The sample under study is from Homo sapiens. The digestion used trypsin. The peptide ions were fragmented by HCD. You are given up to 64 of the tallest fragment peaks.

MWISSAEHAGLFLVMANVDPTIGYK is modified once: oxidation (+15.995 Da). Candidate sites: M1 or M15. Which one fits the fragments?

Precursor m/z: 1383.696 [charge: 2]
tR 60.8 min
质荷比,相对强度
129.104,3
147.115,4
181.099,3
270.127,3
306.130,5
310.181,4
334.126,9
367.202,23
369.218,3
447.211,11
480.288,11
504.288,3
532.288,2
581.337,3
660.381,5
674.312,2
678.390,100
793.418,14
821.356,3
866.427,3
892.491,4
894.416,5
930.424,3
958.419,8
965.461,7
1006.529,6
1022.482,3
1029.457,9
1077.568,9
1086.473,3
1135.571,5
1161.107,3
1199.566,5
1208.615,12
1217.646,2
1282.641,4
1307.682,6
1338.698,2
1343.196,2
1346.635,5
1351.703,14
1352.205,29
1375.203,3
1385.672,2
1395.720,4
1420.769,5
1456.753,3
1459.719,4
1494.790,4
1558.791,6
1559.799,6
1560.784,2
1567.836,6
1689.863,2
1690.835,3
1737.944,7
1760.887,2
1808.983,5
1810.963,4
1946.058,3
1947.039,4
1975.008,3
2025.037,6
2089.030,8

The modification is on M1: M(ox)WISSAEHAGLFLVMANVDPTIGYK. Take b2 at 334.126, b3 at 447.211 and y11 at 1208.615: this evidence fits M1 and not M15.

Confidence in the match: very high
Assigned peaks: 678.390 y6; 1352.205 parent-CH4SO++ isotope; 367.202 y3; 1351.703 parent-CH4SO++; 793.418 y7; 1208.615 y11; 480.288 y4; 447.211 b3; 1077.568 y10; 334.126 b2; 1029.457 b9; 2089.030 b19; 958.419 b8; 965.461 b9-CH4SO; 1737.944 y16; 1006.529 y9; 1307.682 y12; 1559.799 b14 isotope; 1558.791 b14; 1567.836 y14; 1199.566 b11; 306.130 a2; 1346.635 b12; 1420.769 y13; 1135.571 b11-CH4SO; 660.381 y6-H2O; 1808.983 y17; 894.416 b8-CH4SO; 310.181 y2; 1494.790 b14-CH4SO; 147.115 y1; 1459.719 b13; 1282.641 b12-CH4SO; 1395.720 b13-CH4SO; 892.491 y8; 369.218 PTIG internal; 930.424 a8; 1022.482 b10-CH4SO; 581.337 y5; 129.104 y1-H2O; 1946.058 y18; 270.127 b2-CH4SO; 821.356 b7; 1086.473 b10